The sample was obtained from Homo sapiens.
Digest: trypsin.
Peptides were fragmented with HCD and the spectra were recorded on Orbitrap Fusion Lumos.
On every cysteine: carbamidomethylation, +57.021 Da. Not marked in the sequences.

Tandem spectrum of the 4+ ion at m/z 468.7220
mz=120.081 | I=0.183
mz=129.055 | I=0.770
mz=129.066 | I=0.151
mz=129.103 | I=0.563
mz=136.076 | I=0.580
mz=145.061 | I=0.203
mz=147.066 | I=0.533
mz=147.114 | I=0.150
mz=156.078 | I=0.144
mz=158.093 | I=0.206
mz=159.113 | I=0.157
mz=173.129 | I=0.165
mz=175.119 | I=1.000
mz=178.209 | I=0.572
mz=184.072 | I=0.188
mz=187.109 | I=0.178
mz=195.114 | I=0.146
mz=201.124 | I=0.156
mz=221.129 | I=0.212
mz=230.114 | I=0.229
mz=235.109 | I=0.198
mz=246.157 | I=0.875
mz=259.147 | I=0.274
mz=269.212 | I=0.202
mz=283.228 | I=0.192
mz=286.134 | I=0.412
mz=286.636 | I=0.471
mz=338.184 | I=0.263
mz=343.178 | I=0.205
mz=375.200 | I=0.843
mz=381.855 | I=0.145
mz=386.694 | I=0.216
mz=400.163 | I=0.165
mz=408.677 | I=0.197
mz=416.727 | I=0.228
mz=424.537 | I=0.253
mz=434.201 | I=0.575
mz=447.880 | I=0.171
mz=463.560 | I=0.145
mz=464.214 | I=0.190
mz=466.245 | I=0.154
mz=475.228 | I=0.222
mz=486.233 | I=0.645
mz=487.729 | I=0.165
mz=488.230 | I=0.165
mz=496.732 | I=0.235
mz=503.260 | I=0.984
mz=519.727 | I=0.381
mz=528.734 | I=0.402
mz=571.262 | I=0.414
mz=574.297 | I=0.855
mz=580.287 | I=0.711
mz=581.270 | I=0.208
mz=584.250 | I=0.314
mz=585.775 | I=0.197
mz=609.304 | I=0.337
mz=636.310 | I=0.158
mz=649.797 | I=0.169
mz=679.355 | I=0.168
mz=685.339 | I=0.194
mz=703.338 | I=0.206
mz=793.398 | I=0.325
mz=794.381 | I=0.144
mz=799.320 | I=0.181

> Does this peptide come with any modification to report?
Yep: oxidation on M4.

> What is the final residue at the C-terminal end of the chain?
Arginine, i.e. R.

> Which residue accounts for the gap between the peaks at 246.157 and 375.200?
Between the peaks lies a gap of 129.043, matching glutamate (E), for which the residue mass is 129.043.

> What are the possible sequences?
HRDM(+15.99)NEKELEAQEAR
Certainty: 99%

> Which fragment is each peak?
mz,ion
175.119,y1
503.260,y4
246.157,y2
574.297,y5
375.200,y3
486.233,y4-NH3
528.734,b8²⁺
519.727,b8-H2O²⁺
703.338,y6
158.093,y1-NH3
464.214,b7²⁺
799.320,b6
649.797,b10²⁺
400.163,b6²⁺

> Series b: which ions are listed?
b6, b7, b8 and b10.

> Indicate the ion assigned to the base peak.
The signal at m/z 175.119 corresponds to y1, namely the last residue (R), charge 1+.